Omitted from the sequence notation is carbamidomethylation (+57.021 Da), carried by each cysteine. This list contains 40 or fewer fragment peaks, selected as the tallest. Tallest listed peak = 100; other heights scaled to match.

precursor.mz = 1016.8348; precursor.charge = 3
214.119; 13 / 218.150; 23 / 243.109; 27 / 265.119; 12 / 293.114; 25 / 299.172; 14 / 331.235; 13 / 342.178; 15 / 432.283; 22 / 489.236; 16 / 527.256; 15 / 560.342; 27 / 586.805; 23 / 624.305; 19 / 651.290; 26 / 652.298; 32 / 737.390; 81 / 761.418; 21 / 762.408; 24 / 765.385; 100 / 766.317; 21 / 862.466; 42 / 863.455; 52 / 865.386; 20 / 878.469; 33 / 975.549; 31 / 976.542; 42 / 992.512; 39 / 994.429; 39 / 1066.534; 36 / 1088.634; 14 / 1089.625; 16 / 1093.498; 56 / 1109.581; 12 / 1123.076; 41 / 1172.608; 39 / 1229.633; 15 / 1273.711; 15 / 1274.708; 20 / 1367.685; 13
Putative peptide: TTNSELAESLVGLLGGADNIVEVDNCTTR (confidence 60%)
Fragment matches:
y5: 651.29
y11-NH3^2: 652.30
y6: 766.32
y7: 865.39
y8: 994.43
y9: 1093.50

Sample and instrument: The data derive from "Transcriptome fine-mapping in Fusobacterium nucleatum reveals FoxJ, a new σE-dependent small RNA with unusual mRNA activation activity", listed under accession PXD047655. The origin of the sample is Fusobacterium nucleatum subsp. nucleatum ATCC 23726. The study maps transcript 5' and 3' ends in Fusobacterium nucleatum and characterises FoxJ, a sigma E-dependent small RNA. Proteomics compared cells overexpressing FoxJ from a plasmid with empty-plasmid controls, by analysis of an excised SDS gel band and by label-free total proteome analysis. Recorded for this sample: strain: ATCC 23726; material: cells; genome: NZ_CP028109.1. The protease here was trypsin. Setup: Orbitrap Fusion, HCD.